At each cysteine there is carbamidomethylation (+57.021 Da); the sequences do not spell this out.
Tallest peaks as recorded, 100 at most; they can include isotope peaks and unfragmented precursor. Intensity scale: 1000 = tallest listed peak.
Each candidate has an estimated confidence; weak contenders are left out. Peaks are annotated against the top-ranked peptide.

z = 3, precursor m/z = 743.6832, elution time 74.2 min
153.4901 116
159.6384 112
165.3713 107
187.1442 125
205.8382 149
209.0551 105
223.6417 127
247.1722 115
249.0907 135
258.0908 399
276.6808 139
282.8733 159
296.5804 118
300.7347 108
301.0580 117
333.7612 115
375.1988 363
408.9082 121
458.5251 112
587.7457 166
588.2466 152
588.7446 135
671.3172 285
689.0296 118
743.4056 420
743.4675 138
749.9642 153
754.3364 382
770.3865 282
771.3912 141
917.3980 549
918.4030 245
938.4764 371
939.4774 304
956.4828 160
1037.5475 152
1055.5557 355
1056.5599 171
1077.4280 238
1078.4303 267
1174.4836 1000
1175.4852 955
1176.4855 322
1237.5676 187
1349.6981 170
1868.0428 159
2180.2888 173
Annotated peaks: 375.1988 is y(3)+, 754.3364 is y(6)+, 917.3980 is y(7)+, 1077.4280 is y(8)+, 1174.4836 is y(9)+, 587.7457 is y(9)++, 671.3172 is b(6)+, 770.3865 is b(7)+, 956.4828 is b(9)+, 1055.5557 is b(10)+, 938.4764 is b(9)-H2O+, 1037.5475 is b(10)-H2O+, 258.0908 is internal PC, 588.2466 is y(9)++ iso1, 588.7446 is y(9)++ iso2, 771.3912 is b(7)+ iso1, 918.4030 is y(7)+ iso1, 939.4774 is b(9)-H2O+ iso1, 1056.5599 is b(10)+ iso1, 1078.4303 is y(8)+ iso1, 1175.4852 is y(9)+ iso1, 1176.4855 is y(9)+ iso2
Best hit: KPVADCVVSVPCYYTDAER 90%
PTMs: only the fixed ones | Precursor error: +1.6 ppm | Matched intensity: 67% | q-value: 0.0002 | Protein: Heat shock protein 4b (HSPA4, A0A671WZR4) | Residues: 135-153 | Protein's organism: Sparus aurata | Precursor neutral mass: 2228.028 Da | Order not fixed by the main ion series: K1-C6, V8-S9, Y14-D16, A17-R19

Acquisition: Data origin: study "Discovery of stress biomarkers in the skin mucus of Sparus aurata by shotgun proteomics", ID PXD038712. The sample comes from Sparus aurata. Experimental condition: material: skin mucus; treatment: hypoxia. Enzyme: trypsin. Spectrometer: Q Exactive.